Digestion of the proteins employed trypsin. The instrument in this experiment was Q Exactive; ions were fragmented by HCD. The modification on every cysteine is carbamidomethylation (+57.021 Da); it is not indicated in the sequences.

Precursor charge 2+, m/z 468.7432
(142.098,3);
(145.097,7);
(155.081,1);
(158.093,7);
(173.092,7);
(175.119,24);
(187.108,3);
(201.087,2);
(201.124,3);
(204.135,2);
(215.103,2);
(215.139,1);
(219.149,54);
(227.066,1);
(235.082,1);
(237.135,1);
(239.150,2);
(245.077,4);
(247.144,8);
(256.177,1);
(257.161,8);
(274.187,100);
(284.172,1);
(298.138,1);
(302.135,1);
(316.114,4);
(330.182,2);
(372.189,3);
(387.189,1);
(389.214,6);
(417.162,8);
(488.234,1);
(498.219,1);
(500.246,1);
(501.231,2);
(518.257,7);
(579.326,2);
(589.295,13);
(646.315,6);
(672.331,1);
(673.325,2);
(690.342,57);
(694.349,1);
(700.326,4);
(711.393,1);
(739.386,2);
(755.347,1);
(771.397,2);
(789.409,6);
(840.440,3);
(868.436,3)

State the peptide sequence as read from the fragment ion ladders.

At charge 2+, a precursor m/z of 468.7432 gives a neutral mass of 935.472 Da.

y fragments, read from the C-terminus, starting with one water and one proton (19.018):
y1 175.119: +156.101 = R
y2 274.187: +99.068 = V
y3 389.214: +115.027 = D
y4 518.257: +129.043 = E
y5 589.295: +71.038 = A
y6 690.342: +101.047 = T
y7 789.409: +99.067 = V
MH+ minus the last y ion: 147.07 = F

Peptide matched to the spectrum: FVTAEDVR, computed mass 935.471 Da.

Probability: 99%
Matched peaks: {"274.187": "y2", "690.342": "y6", "219.149": "a2", "175.119": "y1", "589.295": "y5", "417.162": "internal TAED", "247.144": "b2", "257.161": "y2-NH3", "145.097": "internal TA-CO", "173.092": "internal TA", "158.093": "y1-NH3", "518.257": "y4", "789.409": "y7", "389.214": "y3", "316.114": "internal AED", "245.077": "internal ED", "187.108": "internal DV-CO", "372.189": "y3-NH3", "201.124": "internal VT", "771.397": "y7-H2O", "201.087": "internal AE", "215.103": "internal DV", "330.182": "b3-H2O", "501.231": "y4-NH3", "302.135": "internal TAE", "500.246": "y4-H2O", "227.066": "internal ED-H2O", "672.331": "y6-H2O", "256.177": "y2-H2O", "155.081": "internal TA-H2O"}